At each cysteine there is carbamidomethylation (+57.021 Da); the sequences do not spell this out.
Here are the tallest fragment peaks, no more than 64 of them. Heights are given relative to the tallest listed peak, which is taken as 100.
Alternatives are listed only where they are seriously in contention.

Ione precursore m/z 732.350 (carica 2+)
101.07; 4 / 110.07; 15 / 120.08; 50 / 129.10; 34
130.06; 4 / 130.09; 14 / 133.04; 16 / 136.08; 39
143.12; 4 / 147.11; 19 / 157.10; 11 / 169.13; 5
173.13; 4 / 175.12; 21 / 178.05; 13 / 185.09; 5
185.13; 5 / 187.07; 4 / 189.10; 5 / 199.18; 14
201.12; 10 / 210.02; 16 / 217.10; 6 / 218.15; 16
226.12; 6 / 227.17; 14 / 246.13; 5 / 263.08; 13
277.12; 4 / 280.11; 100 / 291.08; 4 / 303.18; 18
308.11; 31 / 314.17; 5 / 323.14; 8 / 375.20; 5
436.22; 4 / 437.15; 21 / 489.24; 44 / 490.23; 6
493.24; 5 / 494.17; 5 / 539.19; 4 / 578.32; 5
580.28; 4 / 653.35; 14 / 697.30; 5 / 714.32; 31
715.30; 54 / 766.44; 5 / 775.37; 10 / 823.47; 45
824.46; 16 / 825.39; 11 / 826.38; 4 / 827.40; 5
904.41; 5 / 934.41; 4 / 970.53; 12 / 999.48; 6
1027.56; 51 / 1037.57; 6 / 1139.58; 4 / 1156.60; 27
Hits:
* CFEGFGID[-18.0106]GPAIAK (fairly high, 85%)
* other (very low, 15%)
Modifications: dehydration on D8
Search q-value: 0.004
Protein match: Complement factor H (CFH, P08603)
Location: 959-972
Observed mass: 1462.685 Da
Annotation: y(1) 147.11 | y(2) 218.15 | y(7) 653.35 | y(8) 766.44 | y(9) 823.47 | y(10) 970.53 | y(11) 1027.56 | y(12) 1156.60 | b(2) 308.11 | b(3) 437.15 | b(4) 494.17 | y(1)-H2O 129.10 | y(1)-NH3 130.09 | y(2)-NH3 201.12 | y(12)-NH3 1139.58 | a(1) 133.04 | a(2) 280.11 | int. AI 185.13 | int. EG 187.07 | int. GPA 226.12 | int. FE 277.12 | int. D[-18.0106]GPA 323.14 | int. GFGI 375.20 | F immonium 120.08

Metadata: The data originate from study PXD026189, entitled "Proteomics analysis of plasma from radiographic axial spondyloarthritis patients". Organism: Homo sapiens. Recorded for this sample: material: depleted plasma; treatment: adalimumab; clinical group: axial spondyloarthritis, non-responder. Digestion enzyme: trypsin. Spectra from Q Exactive HF.